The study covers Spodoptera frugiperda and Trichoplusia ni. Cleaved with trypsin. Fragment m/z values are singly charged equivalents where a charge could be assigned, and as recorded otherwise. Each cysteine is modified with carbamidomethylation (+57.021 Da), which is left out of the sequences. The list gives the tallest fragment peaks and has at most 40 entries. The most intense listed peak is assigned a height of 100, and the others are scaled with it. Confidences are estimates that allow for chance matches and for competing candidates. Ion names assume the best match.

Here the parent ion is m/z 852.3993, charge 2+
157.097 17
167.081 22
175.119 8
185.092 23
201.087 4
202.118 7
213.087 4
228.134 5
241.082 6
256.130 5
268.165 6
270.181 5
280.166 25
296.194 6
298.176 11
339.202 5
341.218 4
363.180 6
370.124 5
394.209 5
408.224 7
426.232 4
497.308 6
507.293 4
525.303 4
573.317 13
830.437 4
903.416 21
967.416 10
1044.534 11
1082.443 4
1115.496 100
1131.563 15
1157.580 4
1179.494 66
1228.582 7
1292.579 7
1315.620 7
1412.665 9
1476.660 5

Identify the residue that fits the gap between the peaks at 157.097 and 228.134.
The match is alanine (A): gap 71.037, residue mass 71.037.

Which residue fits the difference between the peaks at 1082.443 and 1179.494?
Observed 97.051, residue mass 97.053, matched to proline (P).

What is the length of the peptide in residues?
Residue count: 16.

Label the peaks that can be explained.
175.119: y1 | 363.180: y3 | 573.317: y5 | 967.416: y8 | 1082.443: y9 | 1179.494: y10 | 1292.579: y11 | 1476.660: y13 | 157.097: b2 | 228.134: b3 | 525.303: b6 | 903.416: y8-CH4SO | 1115.496: y10-CH4SO | 1228.582: y11-CH4SO | 1315.620: y12-CH4SO | 1412.665: y13-CH4SO | 394.209: b5-H2O | 507.293: b6-H2O | 497.308: a6 | 256.130: internal APS | 268.165: internal PLG | 280.166: internal PSL-H2O | 298.176: internal PSL

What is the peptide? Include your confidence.
VGAPSLPDSCM(+15.99)PLGMR
ID confidence: 99%

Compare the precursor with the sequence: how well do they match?
The calculated m/z comes out at 852.3993, for an error of 0.0 ppm.

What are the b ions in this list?
b2, b3 and b6.

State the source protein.
Protein CLP1 homolog (LOC118275406, A0A2H1V530, Spodoptera frugiperda), residues 324 to 339 (other genes whose proteins hold it: 1).

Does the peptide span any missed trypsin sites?
The peptide contains none.